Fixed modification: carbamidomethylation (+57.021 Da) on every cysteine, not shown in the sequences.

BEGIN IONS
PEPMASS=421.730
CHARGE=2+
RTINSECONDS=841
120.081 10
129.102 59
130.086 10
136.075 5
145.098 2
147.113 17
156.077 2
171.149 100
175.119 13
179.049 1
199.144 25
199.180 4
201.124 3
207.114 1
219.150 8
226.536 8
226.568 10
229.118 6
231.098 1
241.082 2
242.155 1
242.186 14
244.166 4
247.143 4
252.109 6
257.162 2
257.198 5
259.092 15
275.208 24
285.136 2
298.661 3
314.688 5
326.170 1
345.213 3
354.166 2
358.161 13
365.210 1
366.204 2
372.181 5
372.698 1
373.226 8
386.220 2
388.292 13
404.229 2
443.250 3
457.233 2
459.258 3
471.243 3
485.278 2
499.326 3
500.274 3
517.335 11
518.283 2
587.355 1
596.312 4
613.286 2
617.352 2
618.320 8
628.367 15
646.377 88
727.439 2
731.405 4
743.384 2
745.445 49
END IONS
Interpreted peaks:
147.113 y1
345.213 y3
459.258 y4
596.312 y5
298.661 y5(2+)
743.384 y6
247.143 b2
129.102 y1-18
130.086 y1-17
219.150 a2
120.081 immonium F
ID: VFHNPTK
Confidence: 65%

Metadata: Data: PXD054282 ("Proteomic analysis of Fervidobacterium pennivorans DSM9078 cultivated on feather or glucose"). Sample source (organism): Fervidobacterium pennivorans DSM 9078. Sample conditions: strain: DSM 9078; genome: CP003260. Protein cleavage by trypsin. Instrument = Orbitrap Exploris 480.